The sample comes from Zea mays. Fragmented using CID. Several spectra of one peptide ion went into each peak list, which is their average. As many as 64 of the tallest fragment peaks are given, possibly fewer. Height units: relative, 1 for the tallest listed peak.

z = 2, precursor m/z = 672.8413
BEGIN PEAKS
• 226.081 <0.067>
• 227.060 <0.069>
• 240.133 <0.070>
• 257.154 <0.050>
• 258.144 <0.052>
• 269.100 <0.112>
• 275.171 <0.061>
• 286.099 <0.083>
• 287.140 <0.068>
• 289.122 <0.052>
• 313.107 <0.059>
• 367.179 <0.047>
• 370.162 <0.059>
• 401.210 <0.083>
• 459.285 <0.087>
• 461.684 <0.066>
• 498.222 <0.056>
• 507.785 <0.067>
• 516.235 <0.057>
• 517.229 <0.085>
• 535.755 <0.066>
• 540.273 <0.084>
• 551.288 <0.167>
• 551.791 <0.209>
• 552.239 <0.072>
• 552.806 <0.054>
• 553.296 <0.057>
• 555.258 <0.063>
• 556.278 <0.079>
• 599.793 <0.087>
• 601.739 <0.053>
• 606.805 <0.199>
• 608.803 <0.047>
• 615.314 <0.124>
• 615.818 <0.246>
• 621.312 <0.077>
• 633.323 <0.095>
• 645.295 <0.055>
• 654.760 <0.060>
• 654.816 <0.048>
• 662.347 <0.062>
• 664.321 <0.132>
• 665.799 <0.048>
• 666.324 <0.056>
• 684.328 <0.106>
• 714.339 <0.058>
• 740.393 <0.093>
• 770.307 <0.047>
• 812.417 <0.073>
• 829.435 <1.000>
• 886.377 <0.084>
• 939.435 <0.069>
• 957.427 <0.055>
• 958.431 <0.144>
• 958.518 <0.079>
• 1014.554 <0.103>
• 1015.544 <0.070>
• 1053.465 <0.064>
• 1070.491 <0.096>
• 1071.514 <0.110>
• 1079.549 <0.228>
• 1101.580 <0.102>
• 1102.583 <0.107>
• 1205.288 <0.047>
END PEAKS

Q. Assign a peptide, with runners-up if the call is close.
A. DQSGKPASDALQK
Estimated confidence: confident
Runners-up: none found

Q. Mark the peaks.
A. 829.435 y8; 551.791 y11 2+ iso1; 606.805 y12-NH3 2+; 551.288 y11 2+; 664.321 parent-NH3 2+; 615.314 y12 2+; 1102.583 y11 iso1; 684.328 b7; 1014.554 y10; 1101.580 y11; 1070.491 b11; 459.285 y4; 599.793 b12 2+; 886.377 b9; 401.210 QSGK internal; 812.417 y8-NH3; 1015.544 y10 iso1; 227.060 b2-NH3; 939.435 b10-H2O; 226.081 b2-H2O; 507.785 y10 2+; 535.755 b11 2+; 1053.465 b11-NH3; 275.171 y2; 313.107 b3-H2O; 516.235 b5; 498.222 b5-H2O; 666.324 b7-H2O; 957.427 b10; 258.144 y2-NH3; 257.154 y2-H2O

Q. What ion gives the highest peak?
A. The signal at m/z 829.435 corresponds to y8, namely the last 8 residues (PASDALQK), charge 1+.

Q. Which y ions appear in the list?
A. y2, y4, y8, y10, y11 and y12.

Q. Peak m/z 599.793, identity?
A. m/z 599.793 corresponds to b12 2+, i.e. the first 12 residues (DQSGKPASDALQ), charge 2+.

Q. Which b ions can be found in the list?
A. b5, b7, b9, b10, b11 and b12.